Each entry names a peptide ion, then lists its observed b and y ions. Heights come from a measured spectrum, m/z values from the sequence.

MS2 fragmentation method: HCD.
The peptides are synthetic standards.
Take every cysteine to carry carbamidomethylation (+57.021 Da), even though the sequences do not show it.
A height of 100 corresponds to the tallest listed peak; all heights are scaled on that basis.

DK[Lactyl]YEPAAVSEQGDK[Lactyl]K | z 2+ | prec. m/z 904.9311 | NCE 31
147.11	5 = y1,
316.15	100 = b2,
347.23	15 = y2,
432.21	1 = y7 2+,
462.26	3 = y3,
479.21	46 = b3,
519.28	9 = y4,
601.31	7 = y11 2+,
608.26	12 = b4,
647.34	8 = y5,
731.82	1 = b13 2+,
747.36	2 = y13 2+,
776.38	6 = y6,
847.38	1 = b7,
863.41	33 = y7,
946.45	3 = b8,
962.48	11 = y8,
1033.52	10 = y9,
1104.55	3 = y10,
1162.53	1 = b10,
1201.61	81 = y11,
1330.65	7 = y12,
1347.61	1 = b12,
1493.71	7 = y13

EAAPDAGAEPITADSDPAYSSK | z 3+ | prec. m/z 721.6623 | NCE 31
147.11	74 = y1,
201.09	43 = b2,
234.14	33 = y2,
272.12	59 = b3,
321.18	33 = y3,
326.67	15 = y6 2+,
369.18	8 = b4,
484.24	39 = y4,
555.24	8 = b6,
555.28	32 = y5,
612.26	29 = b7,
652.33	100 = y6,
683.30	52 = b8,
767.36	15 = y7,
812.34	54 = b9,
840.39	7 = y17 2+,
946.43	1 = y19 2+,
969.42	54 = y9,
1017.47	10 = y21 2+,
1022.48	27 = b11,
1040.45	23 = y10,
1141.50	53 = y11,
1351.64	8 = y13,
1511.65	1 = b16,
1679.74	2 = b18

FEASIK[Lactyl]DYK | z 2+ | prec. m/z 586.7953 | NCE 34
147.11	49 = y1,
277.12	68 = b2,
310.18	26 = y2,
425.20	25 = y3,
625.32	40 = y4,
738.40	24 = y5,
825.44	32 = y6,
896.47	100 = y7,
1025.52	27 = y8